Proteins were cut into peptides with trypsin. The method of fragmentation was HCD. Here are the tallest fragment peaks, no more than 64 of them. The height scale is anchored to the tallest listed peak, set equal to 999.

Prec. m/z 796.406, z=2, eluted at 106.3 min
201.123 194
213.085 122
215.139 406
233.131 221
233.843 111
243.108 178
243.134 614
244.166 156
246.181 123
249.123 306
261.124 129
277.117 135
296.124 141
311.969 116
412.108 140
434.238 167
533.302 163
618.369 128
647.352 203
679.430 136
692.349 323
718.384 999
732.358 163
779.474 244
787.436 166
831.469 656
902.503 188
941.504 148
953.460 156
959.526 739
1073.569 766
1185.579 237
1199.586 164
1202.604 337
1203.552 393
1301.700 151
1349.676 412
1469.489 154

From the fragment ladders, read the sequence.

A precursor at m/z 796.406 with charge 2+ means a neutral mass of 1590.797 Da.

y ladder from the C-terminus, baseline water + proton = 19.018:
y ion 434.238: +415.220 = residues left unassigned
y ion 533.302: +99.064 = V
y ion 647.352: +114.050 = N
y ion 718.384: +71.032 = A
y ion 831.469: +113.085 = L/I
y ion 902.503: +71.034 = A
y ion 959.526: +57.023 = G
y ion 1073.569: +114.043 = N
y ion 1202.604: +129.035 = E
y ion 1349.676: +147.072 = F
Delta mass, final y ion to intact peptide (MH+): 242.13 = a gap that may be E + L/I, or K + N (this step gives no order)

Combined: [242.13]FENGALANV[415.220]. These steps give only the mass of each gap. I and L are not distinguished.

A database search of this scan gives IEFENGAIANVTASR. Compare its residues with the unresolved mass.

IE accounts for the 242.13 gap (calc. 242.127).
TASR accounts for the 415.220 gap (calc. 415.218).
The whole peptide comes to 1590.800 Da, against 1590.797 measured.

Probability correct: 0.99
Marked peaks: 201.123 -> internal VT, 215.139 -> a2, 243.108 -> internal NGA, 243.134 -> b2, 249.123 -> internal EF-CO, 277.117 -> internal EF, 434.238 -> y4, 533.302 -> y5, 647.352 -> y6, 718.384 -> y7, 831.469 -> y8, 902.503 -> y9, 941.504 -> y10-H2O, 959.526 -> y10, 1073.569 -> y11, 1185.579 -> y12-NH3, 1202.604 -> y12, 1349.676 -> y13